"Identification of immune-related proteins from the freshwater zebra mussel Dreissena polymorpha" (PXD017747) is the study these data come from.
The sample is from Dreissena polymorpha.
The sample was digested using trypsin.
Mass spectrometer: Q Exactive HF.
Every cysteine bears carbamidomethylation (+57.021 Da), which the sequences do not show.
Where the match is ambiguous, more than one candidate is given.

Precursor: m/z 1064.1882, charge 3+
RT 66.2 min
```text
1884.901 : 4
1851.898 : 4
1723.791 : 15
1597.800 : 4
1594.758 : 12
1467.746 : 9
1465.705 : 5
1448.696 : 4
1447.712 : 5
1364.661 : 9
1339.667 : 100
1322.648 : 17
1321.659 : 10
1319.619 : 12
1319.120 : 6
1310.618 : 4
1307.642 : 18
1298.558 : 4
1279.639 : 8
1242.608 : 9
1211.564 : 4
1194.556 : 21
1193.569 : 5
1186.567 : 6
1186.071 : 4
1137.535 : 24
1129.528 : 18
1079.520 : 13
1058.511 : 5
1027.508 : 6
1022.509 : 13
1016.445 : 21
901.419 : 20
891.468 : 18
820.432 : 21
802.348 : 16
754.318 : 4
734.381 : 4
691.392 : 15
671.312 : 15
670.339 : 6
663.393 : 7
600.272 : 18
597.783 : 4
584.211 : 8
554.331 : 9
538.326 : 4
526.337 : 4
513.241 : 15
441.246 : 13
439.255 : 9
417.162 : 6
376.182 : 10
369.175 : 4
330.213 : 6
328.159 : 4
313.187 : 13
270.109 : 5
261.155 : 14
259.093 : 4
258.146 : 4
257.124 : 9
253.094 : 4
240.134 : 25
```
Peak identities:
y2 +NK	261.155
y3 +D	376.182
y4 +H	513.241
y4 2+	257.124
y5 +S	600.272
y6 +A	671.312
y7 +M	802.348
y8 +V	901.419
y9 +D	1016.445
y10 +I	1129.528
y11 +I	1242.608
y12 +P	1339.667
y12 2+	670.339
y13 +K	1467.746
y13 2+	734.381
y19 2+	1027.508
y22 2+ +AMD	1186.071
y24 2+ +HE	1319.120
b3 +LAQ	313.187
b4 +Q	441.246
b5 +L	554.331
b6 +H	691.392
b7 +E	820.432
b8 +A	891.468
b9 +M	1022.509
b10 +D	1137.535
b11 +G	1194.556
b11 2+	597.783
b12 +L	1307.642
b13 +G	1364.661
b14 +T	1465.705
b15 +E	1594.758
b16 +E	1723.791
b17 +K	1851.898
y12-H2O	1321.659
y12-NH3	1322.648
y24-NH3 2+	1310.618
b14-H2O	1447.712
b14-NH3	1448.696
a5	526.337
a6	663.393
a12	1279.639
prec-NH3 3+	1058.511
EK-H2O internal	240.134
HD internal	253.094
EK internal	258.146
EE internal	259.093
AQQ internal	328.159
GTEE internal	417.162
PIID internal	439.255
PIIDV internal	538.326
y22 2+ isotope	1186.567
y24 2+ isotope	1319.619
Proposed peptide: LAQQLHEAMDGLGTEEKPIIDVMASHDNK
Probability: 0.99
Mods: none
Molecular formula: C135H220N38O47S2
Calculated mass: 3189.5434 Da
Mass error: -0.2 ppm
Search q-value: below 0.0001
Residues the ladder does not order: L1-Q3, N28-K29